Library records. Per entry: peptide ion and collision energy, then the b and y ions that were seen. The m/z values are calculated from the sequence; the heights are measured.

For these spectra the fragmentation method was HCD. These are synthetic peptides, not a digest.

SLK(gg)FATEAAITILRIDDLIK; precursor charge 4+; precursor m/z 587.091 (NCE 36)
147.113 97 y1
187.144 13 y3 2+
201.123 34 b2
260.197 36 y2
373.281 24 y3
443.261 40 b3
488.308 19 y4
493.306 6 y8 2+
549.848 28 y9 2+
590.330 12 b4
600.372 100 y10 2+
603.335 8 y5
656.914 63 y11 2+
661.367 23 b5
692.432 61 y12 2+
727.951 73 y13 2+
792.472 28 y14 2+
842.996 11 y15 2+
878.514 16 y16 2+
891.457 14 b7
962.494 9 b8
985.604 13 y8
1033.531 8 b9
1098.688 14 y9
1199.736 38 y10

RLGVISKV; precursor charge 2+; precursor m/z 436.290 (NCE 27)
118.086 7 y1
246.181 16 y2
270.192 1 b2
313.703 3 b6 2+
333.213 11 y3
377.750 8 b7 2+
426.282 21 b4
446.297 2 y4
539.366 80 b5
626.398 100 b6
754.493 18 b7

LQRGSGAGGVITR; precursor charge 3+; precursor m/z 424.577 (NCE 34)
175.119 33 y1
195.129 6 y3 2+
242.150 3 b2
244.663 6 y4 2+
276.167 48 y2
300.167 2 b6 2+
335.685 1 b7 2+
364.196 2 b8 2+
389.251 100 y3
398.251 4 b3
455.272 1 b4
488.319 11 y4
515.791 7 y11 2+
542.305 3 b5
545.341 14 y5
579.821 20 y12 2+
599.326 14 b6
602.362 29 y6
670.363 6 b7
673.399 2 y7
727.385 4 b8
730.421 1 y8
784.406 16 b9
874.474 1 y10
883.474 2 b10

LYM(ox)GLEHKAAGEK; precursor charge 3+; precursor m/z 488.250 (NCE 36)
147.113 75 y1
276.155 20 y2
277.155 28 b2
333.177 39 y3
370.706 37 y7 2+
404.214 40 y4
435.227 12 y8 2+
475.251 100 y5
491.769 12 y9 2+
520.280 97 y10 2+
593.798 59 y11 2+
594.296 65 b5
603.346 65 y6
675.330 25 y12 2+
723.338 4 b6
740.405 66 y7
869.448 48 y8
982.532 11 y9
1039.553 53 y10

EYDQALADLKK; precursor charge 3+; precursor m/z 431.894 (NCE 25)
147.113 18 y1
194.650 9 y3 2+
252.163 5 y4 2+
275.208 7 y2
287.682 32 y5 2+
293.113 2 b2
344.224 33 y6 2+
379.742 47 y7 2+
388.292 15 y3
443.771 19 y8 2+
501.285 100 y9 2+
503.319 24 y4
536.199 4 b4
574.356 72 y5
582.817 11 y10 2+
607.236 12 b5
687.440 26 y6
758.477 26 y7

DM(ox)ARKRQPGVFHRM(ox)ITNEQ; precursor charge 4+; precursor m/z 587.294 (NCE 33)
147.076 100 y1
276.119 4 y2
387.706 4 b6 2+
451.735 4 b7 2+
480.582 1 b12 3+
528.772 2 b9 2+
532.616 7 b13 3+
578.306 7 b10 2+
581.628 10 b14 3+
619.323 8 b15 3+
619.656 8 y15 3+
651.840 5 b11 2+
653.005 18 b16 3+
691.019 61 b17 3+
720.370 2 b12 2+
734.034 55 b18 3+

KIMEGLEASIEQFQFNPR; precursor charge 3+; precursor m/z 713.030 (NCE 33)
175.119 25 y1
242.186 4 b2
272.172 72 y2
331.174 2 y5 2+
373.227 5 b3
386.215 44 y3
401.212 7 b7 2+
404.709 2 y6 2+
436.731 3 b8 2+
480.247 5 b9 2+
502.269 8 b4
533.283 90 y4
536.789 2 b10 2+
559.291 8 b5
661.342 85 y5
665.340 2 b12 2+
672.375 23 b6
801.417 29 b7
808.410 100 y6
872.455 26 b8
876.437 3 b15 2+
936.469 60 y7
948.451 2 y16 2+
959.487 46 b9
1065.511 56 y8
1072.571 17 b10
1178.595 6 y9
1201.613 15 b11
1265.627 3 y10
1329.672 8 b12
1476.740 2 b13

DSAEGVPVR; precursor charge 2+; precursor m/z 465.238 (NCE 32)
175.119 19 y1
203.066 16 b2
274.103 6 b3
274.187 4 y2
364.208 4 y7 2+
371.240 69 y3
403.146 7 b4
470.309 14 y4
527.330 100 y5
656.373 60 y6
727.410 40 y7

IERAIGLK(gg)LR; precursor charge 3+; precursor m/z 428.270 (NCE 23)
175.119 9 y1
235.640 2 b4 2+
243.134 5 b2
265.674 15 y3 2+
288.203 35 y2
292.182 8 b5 2+
320.692 6 b6 2+
322.216 20 y4 2+
350.727 23 y5 2+
377.235 3 b7 2+
399.235 2 b3
407.269 2 y6 2+
470.272 10 b4
498.303 12 b8 2+
520.838 27 y8 2+
530.341 63 y3
554.846 3 b9 2+
583.356 23 b5
585.359 100 y9 2+
640.378 47 b6
643.425 12 y4
700.446 36 y5
753.462 18 b7

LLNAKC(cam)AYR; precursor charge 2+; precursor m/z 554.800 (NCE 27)
175.119 14 y1
227.175 31 b2
338.182 4 y2
341.218 20 b3
349.176 7 y5 2+
384.695 6 y6 2+
409.219 8 y3
412.255 10 b4
441.716 100 y7 2+
498.258 62 y8 2+
540.350 2 b5
569.250 41 y4
697.345 34 y5
700.381 2 b6
768.382 34 y6
771.418 4 b7
882.425 85 y7
934.482 3 b8
995.509 5 y8

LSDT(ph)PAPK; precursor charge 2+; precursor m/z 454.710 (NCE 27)
147.113 13 y1
201.123 20 b2
244.166 85 y2
315.203 2 y3
398.168 4 y7 2+
412.255 33 y4
593.269 4 y5
708.296 37 y6
795.328 100 y7

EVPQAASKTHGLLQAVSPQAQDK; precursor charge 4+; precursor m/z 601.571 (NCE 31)
147.113 6 y1
229.118 17 b2
262.140 6 y2
343.677 63 y6 2+
387.193 20 y7 2+
390.198 9 y3
461.235 26 y4
497.935 7 y14 3+
525.267 4 b5
536.275 2 y10 2+
589.294 15 y5
592.817 2 y11 2+
596.304 5 b6
610.325 2 b12 2+
666.867 11 b13 2+
686.347 100 y6
693.371 4 y20 3+
725.722 6 y21 3+
730.896 12 b14 2+
746.399 6 y14 2+
766.415 24 b15 2+
773.379 91 y7
872.447 12 y8
943.484 9 y9
975.524 5 y19 2+

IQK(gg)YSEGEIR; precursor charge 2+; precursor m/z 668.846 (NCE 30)
175.119 10 y1
242.150 30 b2
288.203 16 y2
474.267 14 y4
484.288 28 b3
548.275 32 y8 2+
603.310 37 y5
612.304 21 y9 2+
647.351 7 b4
690.342 50 y6
853.405 89 y7
863.426 3 b6
1049.490 4 b8
1095.543 100 y8
1223.601 4 y9